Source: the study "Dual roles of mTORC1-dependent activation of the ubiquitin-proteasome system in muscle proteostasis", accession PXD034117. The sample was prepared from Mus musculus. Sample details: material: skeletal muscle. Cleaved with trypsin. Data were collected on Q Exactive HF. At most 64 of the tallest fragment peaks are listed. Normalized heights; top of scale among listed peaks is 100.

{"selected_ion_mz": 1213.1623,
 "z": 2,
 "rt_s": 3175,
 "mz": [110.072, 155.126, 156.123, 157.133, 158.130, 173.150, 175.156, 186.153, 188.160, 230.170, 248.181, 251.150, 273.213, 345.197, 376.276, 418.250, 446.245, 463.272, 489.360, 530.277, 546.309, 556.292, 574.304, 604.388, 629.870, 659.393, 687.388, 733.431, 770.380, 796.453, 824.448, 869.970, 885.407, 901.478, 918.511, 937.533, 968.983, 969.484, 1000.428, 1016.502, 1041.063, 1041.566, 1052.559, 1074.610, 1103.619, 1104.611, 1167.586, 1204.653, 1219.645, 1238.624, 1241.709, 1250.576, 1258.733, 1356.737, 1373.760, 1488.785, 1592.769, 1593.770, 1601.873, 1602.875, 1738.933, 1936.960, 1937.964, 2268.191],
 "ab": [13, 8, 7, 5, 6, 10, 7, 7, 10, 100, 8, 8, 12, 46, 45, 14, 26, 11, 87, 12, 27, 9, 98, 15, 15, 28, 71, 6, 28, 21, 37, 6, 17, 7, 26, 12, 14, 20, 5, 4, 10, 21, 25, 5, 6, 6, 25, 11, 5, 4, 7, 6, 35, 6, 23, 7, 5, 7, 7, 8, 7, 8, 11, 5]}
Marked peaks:
ion	m/z
y1 +K(tmt)	376.28
y2 +L	489.36
y3 +D	604.39
y4 +E	733.43
y6 +GQ	918.51
y7 +R	1074.61
y9 +AL	1258.73
y9++	629.87
y10 +D	1373.76
y11 +D	1488.79
y12 +L	1601.87
y13 +H	1738.93
y13++	869.97
y16++ +TQL	1041.06
b1 +(tmt)-D	345.20
b2 +T	446.25
b3 +Q	574.30
b4 +L	687.39
b5 +H	824.45
b6 +L	937.53
b7 +D	1052.56
b8 +D	1167.59
b9 +A	1238.62
b15	1936.96
b15++	968.98
y6-NH3	901.48
y9-NH3	1241.71
y10-NH3	1356.74
b3-H2O	556.29
a2	418.25
a3	546.31
a4	659.39
a5	796.45
precursor-NH3++	1204.65
internal LH	251.15
imm(H)	110.07
intact tag	230.17
b15++ M+1	969.48
y16++ M+1	1041.57
y12 M+1	1602.88
b15 M+1	1937.96
Matches: {"(tmt)-DTQLHLDDALRGQEDLK(tmt)": 0.99}
Chemical formula: C98[13C]8H175N27[15N]2O35
Calculated monoisotopic mass: 2424.3014 Da
Precursor error: +3.5 ppm
Intensity explained: 83%